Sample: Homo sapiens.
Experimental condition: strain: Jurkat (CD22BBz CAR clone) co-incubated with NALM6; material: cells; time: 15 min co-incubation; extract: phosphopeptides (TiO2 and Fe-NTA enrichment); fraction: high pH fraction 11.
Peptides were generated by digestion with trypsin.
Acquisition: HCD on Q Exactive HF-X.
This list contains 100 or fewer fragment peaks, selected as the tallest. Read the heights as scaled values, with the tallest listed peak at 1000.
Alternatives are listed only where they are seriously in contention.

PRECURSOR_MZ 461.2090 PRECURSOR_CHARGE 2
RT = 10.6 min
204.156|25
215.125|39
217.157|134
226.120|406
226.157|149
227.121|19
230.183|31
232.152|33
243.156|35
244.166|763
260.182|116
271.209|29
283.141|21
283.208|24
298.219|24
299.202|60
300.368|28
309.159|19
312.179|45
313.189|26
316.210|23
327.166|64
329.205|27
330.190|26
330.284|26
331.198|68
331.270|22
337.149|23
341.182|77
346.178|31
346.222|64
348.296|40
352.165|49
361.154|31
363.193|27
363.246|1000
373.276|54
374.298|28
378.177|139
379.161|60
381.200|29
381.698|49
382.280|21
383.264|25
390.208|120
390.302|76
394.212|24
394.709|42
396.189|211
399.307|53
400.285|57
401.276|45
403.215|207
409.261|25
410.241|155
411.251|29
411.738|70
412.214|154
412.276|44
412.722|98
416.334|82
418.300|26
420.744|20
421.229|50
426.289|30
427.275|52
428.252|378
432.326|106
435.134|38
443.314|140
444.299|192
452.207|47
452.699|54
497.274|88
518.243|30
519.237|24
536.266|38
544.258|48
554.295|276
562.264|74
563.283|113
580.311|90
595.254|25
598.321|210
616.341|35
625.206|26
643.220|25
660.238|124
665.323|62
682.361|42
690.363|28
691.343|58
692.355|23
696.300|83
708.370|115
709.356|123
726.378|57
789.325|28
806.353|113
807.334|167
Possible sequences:
- PQTS(ph)PSPK (prob. 99%)
Mods: phosphorylation on S4
Molecular formula: C36H61N10O16P
Theoretical neutral mass: 920.4005 Da
Share of listed intensity explained: 38%
Backbone bonds with an ion: 5 of 7
Stretches of unproven order: P1-Q2, P7-K8
Labelled peaks: y2 (244.166), b2 (226.120), y4 (428.252), b4-H3PO4 (396.189), y6-H3PO4 (598.321), y7-NH3 (807.334), y4-H2O (410.241), precursor-H3PO4²⁺ (412.214), y2-H2O (226.157), b6-H2O (660.238), y7-H2O (806.353), y5-H3PO4 (497.274), y6 (696.300), y3 (331.198), b3 (327.166), y7-H3PO4 (726.378), precursor-NH3²⁺ (452.699), precursor-H2O²⁺ (452.207), y3-H2O (313.189), y5 (595.254), b3-H2O (309.159)